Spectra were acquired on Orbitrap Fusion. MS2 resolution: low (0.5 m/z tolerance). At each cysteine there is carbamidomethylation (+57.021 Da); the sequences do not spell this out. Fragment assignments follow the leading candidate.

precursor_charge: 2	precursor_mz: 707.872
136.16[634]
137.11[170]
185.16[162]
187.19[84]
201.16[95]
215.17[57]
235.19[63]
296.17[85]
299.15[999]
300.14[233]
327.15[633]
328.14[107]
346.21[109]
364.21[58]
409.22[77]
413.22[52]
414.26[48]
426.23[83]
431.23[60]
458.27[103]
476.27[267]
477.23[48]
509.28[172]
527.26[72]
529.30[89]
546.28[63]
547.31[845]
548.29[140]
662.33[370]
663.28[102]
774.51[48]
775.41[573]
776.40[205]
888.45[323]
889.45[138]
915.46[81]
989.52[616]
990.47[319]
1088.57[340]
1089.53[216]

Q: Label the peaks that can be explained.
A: 185.16 [y1 +R(+10)] | 476.27 [y4 +PGH] | 547.31 [y5 +A] | 662.33 [y6 +D] | 775.41 [y7 +I] | 888.45 [y8 +I] | 989.52 [y9 +T] | 1088.57 [y10 +V] | 327.15 [b2 +YY] | 426.23 [b3 +V] | 527.26 [b4 +T] | 458.27 [y4-18] | 529.30 [y5-18] | 409.22 [b3-17] | 509.28 [b4-18] | 299.15 [a2] | 477.23 [y4 13C] | 548.29 [y5 13C] | 663.28 [y6 13C] | 776.40 [y7 13C] | 889.45 [y8 13C] | 990.47 [y9 13C] | 1089.53 [y10 13C]

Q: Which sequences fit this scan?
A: YYVTIIDAPGHR(+10)
How sure: 99%

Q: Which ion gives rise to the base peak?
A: m/z 299.15 is labelled a2, which refers to the first 2 residues (YY), charge 1+, minus CO.

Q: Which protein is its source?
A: Elongation factor 1-alpha 1 (EEF1A1, P68104), residues 85 to 96 (other genes whose proteins hold it: 1).

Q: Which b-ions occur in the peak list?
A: b2, b3 and b4.

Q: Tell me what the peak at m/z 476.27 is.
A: m/z: 476.27 | Ion: y4 | Description: the last 4 residues (PGHR), charge 1+